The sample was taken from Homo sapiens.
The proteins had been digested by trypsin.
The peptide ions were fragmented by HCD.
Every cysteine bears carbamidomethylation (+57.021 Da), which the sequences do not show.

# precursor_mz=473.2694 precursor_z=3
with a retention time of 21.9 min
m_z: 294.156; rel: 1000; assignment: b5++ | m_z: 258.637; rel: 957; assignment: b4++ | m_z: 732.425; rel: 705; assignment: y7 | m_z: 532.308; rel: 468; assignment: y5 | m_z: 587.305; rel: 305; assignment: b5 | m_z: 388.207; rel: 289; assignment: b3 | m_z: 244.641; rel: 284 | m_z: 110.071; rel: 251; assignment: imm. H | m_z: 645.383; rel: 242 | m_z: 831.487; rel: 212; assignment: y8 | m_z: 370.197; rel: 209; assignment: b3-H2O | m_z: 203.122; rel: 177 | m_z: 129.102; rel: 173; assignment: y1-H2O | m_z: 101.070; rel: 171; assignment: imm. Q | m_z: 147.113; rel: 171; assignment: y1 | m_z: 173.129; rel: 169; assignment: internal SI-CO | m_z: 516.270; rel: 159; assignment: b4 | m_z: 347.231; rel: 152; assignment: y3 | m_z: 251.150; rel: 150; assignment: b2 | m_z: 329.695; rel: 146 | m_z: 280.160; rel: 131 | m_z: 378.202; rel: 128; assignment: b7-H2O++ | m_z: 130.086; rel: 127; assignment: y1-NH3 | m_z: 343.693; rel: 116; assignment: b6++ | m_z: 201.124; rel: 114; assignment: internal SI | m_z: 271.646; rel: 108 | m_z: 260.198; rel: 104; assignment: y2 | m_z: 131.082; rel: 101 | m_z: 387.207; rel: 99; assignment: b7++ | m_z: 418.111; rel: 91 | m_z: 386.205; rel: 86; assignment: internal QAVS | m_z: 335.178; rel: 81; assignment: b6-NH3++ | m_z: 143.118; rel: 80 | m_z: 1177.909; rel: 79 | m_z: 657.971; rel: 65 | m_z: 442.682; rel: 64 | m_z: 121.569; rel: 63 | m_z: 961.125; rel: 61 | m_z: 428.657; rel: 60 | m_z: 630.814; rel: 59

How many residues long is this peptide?
The peptide is 13 residues long.

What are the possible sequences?
HLHQAVSIGQSLK (confident)

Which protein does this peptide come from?
Dystonin (DST, Q03001), residues 5557 to 5569.